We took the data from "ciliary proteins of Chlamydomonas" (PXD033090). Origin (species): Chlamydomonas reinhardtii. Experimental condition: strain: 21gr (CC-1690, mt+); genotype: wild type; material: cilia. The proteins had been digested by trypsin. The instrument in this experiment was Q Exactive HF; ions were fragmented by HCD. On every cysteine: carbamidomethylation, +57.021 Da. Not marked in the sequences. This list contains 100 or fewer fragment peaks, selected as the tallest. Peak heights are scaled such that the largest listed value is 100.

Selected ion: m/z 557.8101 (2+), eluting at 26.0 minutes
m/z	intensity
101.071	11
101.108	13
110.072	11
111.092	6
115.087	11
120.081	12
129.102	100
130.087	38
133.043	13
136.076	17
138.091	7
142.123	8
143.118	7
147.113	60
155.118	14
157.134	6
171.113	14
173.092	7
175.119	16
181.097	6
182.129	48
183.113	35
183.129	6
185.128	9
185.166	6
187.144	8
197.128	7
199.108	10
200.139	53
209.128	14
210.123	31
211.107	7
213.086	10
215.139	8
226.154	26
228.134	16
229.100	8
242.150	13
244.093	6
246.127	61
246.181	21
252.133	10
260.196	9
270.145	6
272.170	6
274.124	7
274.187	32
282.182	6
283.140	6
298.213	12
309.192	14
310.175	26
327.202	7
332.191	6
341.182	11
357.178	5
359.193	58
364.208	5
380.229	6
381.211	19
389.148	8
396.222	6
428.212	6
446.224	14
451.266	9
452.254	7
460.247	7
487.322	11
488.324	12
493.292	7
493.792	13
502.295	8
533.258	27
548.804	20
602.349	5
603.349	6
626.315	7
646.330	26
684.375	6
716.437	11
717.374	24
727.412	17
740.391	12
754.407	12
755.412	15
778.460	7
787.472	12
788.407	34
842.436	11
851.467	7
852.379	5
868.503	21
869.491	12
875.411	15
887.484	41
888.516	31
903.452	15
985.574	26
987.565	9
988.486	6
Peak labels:
* 147.113 = y1 +K
* 359.193 = y3 +PD
* 446.224 = y4 +S
* 533.258 = y5 +S
* 717.374 = y7 +AI
* 788.407 = y8 +A
* 887.484 = y9 +V
* 228.134 = b2 +QV
* 327.202 = b3 +V
* 129.102 = y1-H2O
* 130.087 = y1-NH3
* 341.182 = y3-H2O
* 428.212 = y4-H2O
* 210.123 = b2-H2O
* 211.107 = b2-NH3
* 309.192 = b3-H2O
* 310.175 = b3-NH3
* 380.229 = b4-H2O
* 381.211 = b4-NH3
* 451.266 = b5-H2O
* 452.254 = b5-NH3
* 101.071 = a1
* 200.139 = a2
* 548.804 = precursor-H2O++
* 242.150 = internal VAA
* 101.108 = imm. K
Peptide: QVVAAISSPDK (99%)
Precursor error: +2.4 ppm | Residues whose order the peaks leave open: Q1-V2, A5-I6, P9-D10